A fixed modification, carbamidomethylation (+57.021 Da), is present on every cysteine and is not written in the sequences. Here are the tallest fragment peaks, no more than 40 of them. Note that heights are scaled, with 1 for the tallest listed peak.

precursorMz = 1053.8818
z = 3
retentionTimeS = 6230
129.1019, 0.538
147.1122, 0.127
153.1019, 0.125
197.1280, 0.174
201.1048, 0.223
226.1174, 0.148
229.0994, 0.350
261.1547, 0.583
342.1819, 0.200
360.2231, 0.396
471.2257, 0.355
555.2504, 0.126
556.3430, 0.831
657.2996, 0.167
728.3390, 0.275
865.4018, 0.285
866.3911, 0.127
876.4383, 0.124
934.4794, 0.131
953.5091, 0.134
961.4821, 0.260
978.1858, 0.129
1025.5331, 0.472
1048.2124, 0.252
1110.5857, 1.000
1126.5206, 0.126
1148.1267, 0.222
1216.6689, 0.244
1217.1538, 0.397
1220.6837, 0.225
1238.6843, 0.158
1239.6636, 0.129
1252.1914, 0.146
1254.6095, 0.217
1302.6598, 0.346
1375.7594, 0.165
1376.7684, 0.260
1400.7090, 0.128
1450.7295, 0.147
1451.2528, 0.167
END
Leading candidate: PMLEWAHGGFKPTGIEGLKPNNTQPVVNK
Match confidence: 99%
Not ruled out: none in contention
Formula: C143H223N39O40S
Error: -3.1 ppm
Intensity explained: 83%
From protein: DNA (cytosine-5)-methyltransferase 3B (DNMT3B, Q9UBC3)
Protein positions: 331-359
Organism: Homo sapiens
Measured neutral mass: 3158.624 Da
Order not fixed by the main ion series: P1-M2, G8-F10, P12-E16, G17-L18, P20-Q24, P25-V26
Identified fragments:
| m/z | ion |
|---|---|
| 1110.5857 | y10 |
| 556.3430 | y5 |
| 261.1547 | y2 |
| 129.1019 | y1-H2O |
| 1025.5331 | b19²⁺ |
| 360.2231 | y3 |
| 471.2257 | b4 |
| 229.0994 | b2 |
| 1302.6598 | b24²⁺ |
| 865.4018 | b7 |
| 728.3390 | b6 |
| 961.4821 | b18²⁺ |
| 1048.2124 | p-NH3³⁺ |
| 1216.6689 | y23²⁺ |
| 1220.6837 | y11-H2O |
| 201.1048 | a2 |
| 1148.1267 | y22²⁺ |
| 1254.6095 | b11 |
| 342.1819 | b3 |
| 197.1280 | internal PV |
| 657.2996 | b5 |
| 1238.6843 | y11 |
| 226.1174 | internal QP |
| 1252.1914 | y24²⁺ |
| 953.5091 | y18²⁺ |
| 1400.7090 | b26²⁺ |
| 147.1122 | y1 |
| 555.2504 | internal PNNTQ |
| 1126.5206 | b10 |
| 876.4383 | b16²⁺ |

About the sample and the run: Organism: Homo sapiens. Experimental condition: material: cultured cells; method: SILAC triplex (light, medium, heavy), Q Exactive HCD DDA; mixed cell types: embryonic stem cells, embryonic stem cell-derived MSC, bone marrow-derived MSC; extract: chromatin-bound protein fraction; fraction: 12. The enzyme used for digestion was trypsin. How were the ions fragmented? By HCD.